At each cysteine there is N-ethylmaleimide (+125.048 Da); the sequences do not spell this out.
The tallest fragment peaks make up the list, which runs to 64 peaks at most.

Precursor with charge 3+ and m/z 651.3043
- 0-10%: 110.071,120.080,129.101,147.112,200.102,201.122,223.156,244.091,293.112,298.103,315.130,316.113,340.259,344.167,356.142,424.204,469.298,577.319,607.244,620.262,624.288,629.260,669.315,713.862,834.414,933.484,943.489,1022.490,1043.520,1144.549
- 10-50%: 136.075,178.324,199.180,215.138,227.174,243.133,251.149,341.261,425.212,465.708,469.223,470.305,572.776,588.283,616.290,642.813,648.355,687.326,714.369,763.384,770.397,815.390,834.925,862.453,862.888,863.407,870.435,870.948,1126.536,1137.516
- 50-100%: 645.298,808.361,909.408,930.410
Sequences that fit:
#1 HLSMFAQDLTYGYYSR (confidence 0.99)
Elemental formula: C89H126N22O26S
Calculated monoisotopic mass: 1950.8934 Da
Intensity explained: 65%
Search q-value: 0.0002
Ion assignments: 110.071: immonium H; 120.080: immonium F; 136.075: immonium Y; 200.102: internal AQ; 201.122: internal LS; 215.138: internal LT; 223.156: a2; 244.091: internal QD; 251.149: b2; 315.130: internal AQD; 344.167: b6(2+); 425.212: y3; 465.708: b8(2+); 469.223: b4; 572.776: b10(2+); 588.283: y4; 616.290: b5; 624.288: y10-18(2+); 645.298: y5; 669.315: b6-18; 687.326: b6; 808.361: y6; 815.390: b7; 909.408: y7; 930.410: b8; 1022.490: y8; 1126.536: b10-18; 1137.516: y9; 1144.549: b10
Probable second peptide in the scan: KVEELDVEKPEELEAVDAELTSK/4 at m/z 650.83, with 147.112: y1; 577.319: y5; 648.355: y6; 714.369: b6; 763.384: y7; 862.453: y8; 933.484: y9

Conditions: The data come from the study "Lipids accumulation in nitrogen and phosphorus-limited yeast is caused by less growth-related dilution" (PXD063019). Species in the dataset: Yarrowia lipolytica and Rhodotorula toruloides. Recorded for this sample: strain: IFO0880; material: cells; method: label-free data-dependent acquisition, Orbitrap Fusion Lumos. The proteins underwent trypsin digestion. The experiment used HCD for fragmentation.